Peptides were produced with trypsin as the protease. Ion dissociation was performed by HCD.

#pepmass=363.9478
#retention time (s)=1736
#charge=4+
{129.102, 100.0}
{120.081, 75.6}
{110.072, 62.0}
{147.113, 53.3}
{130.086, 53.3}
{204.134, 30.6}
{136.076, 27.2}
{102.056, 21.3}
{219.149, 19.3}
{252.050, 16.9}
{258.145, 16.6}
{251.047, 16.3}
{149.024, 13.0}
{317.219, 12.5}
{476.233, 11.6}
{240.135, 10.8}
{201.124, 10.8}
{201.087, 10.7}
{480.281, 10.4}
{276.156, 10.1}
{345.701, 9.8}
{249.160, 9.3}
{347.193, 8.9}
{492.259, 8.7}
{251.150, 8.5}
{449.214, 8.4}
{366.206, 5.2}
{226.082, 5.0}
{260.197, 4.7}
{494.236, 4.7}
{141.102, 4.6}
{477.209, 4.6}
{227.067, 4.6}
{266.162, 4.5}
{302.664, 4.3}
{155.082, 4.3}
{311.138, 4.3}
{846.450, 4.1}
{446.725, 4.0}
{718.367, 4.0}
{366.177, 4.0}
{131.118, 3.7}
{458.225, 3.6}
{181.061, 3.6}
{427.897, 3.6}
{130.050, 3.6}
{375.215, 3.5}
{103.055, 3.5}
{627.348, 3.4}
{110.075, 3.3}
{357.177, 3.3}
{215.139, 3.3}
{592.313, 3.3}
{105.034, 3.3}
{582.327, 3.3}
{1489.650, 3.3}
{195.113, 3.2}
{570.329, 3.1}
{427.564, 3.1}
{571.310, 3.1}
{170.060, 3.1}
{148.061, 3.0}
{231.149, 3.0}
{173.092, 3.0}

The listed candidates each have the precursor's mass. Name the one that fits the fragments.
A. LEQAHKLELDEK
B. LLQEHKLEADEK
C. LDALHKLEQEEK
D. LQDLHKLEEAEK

D fits best. Ion types: b and y; matched: 2 for A, 3 for B, 2 for C and 9 for D.

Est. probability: 99%
Peak labels: 129.102 [y1-H2O], 110.072 [immonium H], 147.113 [y1], 130.086 [y1-NH3], 102.056 [immonium E], 258.145 [y2-H2O], 476.233 [y4], 276.156 [y2], 347.193 [y3], 492.259 [y8++], 366.206 [y9+++], 494.236 [internal-QDLH], 846.450 [y7], 718.367 [y6], 366.177 [internal-DLH], 458.225 [y4-H2O], 357.177 [b3]